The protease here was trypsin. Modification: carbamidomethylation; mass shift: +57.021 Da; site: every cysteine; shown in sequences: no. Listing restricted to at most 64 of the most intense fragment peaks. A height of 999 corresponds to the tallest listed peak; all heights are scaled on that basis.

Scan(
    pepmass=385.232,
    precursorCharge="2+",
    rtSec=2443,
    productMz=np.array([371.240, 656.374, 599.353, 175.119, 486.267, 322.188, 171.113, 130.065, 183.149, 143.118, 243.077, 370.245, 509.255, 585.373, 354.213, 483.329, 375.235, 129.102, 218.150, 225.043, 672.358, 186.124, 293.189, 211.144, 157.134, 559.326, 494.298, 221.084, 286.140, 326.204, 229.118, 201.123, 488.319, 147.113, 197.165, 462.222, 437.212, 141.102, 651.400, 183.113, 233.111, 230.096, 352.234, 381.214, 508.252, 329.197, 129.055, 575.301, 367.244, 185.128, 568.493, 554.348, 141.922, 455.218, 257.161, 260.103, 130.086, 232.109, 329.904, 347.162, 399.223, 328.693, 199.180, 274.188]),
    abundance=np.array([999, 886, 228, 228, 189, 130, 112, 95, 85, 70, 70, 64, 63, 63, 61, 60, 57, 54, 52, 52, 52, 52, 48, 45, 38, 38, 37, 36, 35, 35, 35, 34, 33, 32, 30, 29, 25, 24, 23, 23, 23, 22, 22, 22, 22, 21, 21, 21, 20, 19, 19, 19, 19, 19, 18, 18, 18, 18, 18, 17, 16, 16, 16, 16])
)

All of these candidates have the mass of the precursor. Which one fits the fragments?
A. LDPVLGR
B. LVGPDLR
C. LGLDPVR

Choose C, LGLDPVR.

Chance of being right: 99%
Matched peaks: 143.12: a2 | 171.11: b2 | 175.12: y1 | 201.12: LD-CO internal | 229.12: LD internal | 257.16: y2-NH3 | 274.19: y2 | 286.14: GLD internal | 328.69: y6++ | 354.21: y3-NH3 | 371.24: y3 | 381.21: b4-H2O | 399.22: b4 | 486.27: y4 | 599.35: y5 | 656.37: y6